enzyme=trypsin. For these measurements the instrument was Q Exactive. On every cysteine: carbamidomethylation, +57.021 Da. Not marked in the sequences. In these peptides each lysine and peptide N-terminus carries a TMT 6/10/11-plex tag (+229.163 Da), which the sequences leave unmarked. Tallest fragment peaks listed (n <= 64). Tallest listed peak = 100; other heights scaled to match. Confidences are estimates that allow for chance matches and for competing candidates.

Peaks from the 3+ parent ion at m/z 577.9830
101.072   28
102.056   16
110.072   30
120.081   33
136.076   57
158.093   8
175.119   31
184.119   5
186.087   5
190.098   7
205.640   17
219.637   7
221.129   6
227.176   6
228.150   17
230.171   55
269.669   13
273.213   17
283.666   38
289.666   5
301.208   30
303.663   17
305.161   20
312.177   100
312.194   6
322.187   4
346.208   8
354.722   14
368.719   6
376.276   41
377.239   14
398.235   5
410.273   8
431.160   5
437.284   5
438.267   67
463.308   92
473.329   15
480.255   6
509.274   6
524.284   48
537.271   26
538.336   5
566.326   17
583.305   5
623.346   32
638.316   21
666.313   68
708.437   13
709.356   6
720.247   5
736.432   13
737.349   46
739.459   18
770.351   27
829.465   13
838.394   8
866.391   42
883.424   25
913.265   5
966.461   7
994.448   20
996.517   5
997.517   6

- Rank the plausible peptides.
  AHQGLLLMDTTFR
Match confidence: 99%
Could also be: nothing close

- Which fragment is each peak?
  101.072 is immonium Q | 110.072 is immonium H | 120.081 is immonium F | 158.093 is y1-NH3 | 175.119 is y1 | 186.087 is internal QG | 219.637 is b2 2+ | 227.176 is internal LL | 230.171 is whole tag | 273.213 is a1 | 283.666 is b3 2+ | 301.208 is b1 | 303.663 is b4-NH3 2+ | 305.161 is y2-NH3 | 312.177 is b4 2+ | 322.187 is y2 | 368.719 is b5 2+ | 410.273 is a2 | 438.267 is b2 | 524.284 is y4 | 566.326 is b3 | 623.346 is b4 | 708.437 is a5 | 736.432 is b5 | 770.351 is y6 | 996.517 is y8 | 997.517 is y8 M+1

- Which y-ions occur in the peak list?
  y1, y2, y4, y6 and y8.

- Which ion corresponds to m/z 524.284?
  Identity of m/z 524.284: y4 - the last 4 residues (TTFR), charge 1+.

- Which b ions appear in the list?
  b1, b2, b3, b4 and b5.